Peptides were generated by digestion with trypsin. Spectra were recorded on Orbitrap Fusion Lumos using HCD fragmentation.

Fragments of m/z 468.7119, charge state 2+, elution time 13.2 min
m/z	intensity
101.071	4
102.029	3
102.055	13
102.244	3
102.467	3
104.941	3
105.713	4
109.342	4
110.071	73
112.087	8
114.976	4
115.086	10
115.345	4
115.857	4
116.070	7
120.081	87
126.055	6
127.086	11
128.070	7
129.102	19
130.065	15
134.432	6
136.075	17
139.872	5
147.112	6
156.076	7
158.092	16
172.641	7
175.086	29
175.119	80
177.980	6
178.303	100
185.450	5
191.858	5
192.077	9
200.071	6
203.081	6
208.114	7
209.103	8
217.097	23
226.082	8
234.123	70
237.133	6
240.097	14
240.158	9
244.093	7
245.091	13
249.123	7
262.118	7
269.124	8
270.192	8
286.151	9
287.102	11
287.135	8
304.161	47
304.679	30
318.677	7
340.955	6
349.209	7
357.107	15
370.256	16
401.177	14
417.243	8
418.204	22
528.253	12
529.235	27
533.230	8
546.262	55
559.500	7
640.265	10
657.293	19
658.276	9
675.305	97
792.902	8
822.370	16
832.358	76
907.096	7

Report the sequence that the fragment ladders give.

Converting the precursor at m/z 468.7119 (2+) to neutral mass gives 935.409 Da.

y ions read from the C-terminal end; the starting point is water plus a proton (19.018):
y1 175.119: +156.101 = R
y2 304.161: +129.042 = E
y3 418.204: +114.043 = N
y4 546.262: +128.058 = Q
y5 675.305: +129.043 = E
y6 822.370: +147.065 = F
What remains between the final y ion and the whole peptide (MH+)? 114.05 = N

The peptide comes out as NFEQNER, calculated mass 935.410 Da.

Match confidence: secure
Ions assigned:
675.305  y5
120.081  F immonium
175.119  y1
234.123  a2
546.262  y4
304.161  y2
529.235  y4-17
418.204  y3
657.293  y5-18
158.092  y1-17
822.370  y6
401.177  y3-17
245.091  b2-17
102.055  E immonium
528.253  y4-18
658.276  y5-17
286.151  y2-18
287.135  y2-17
112.087  R-17 immonium
226.082  int(NE-18)
262.118  b2
244.093  int(NE)
101.071  Q immonium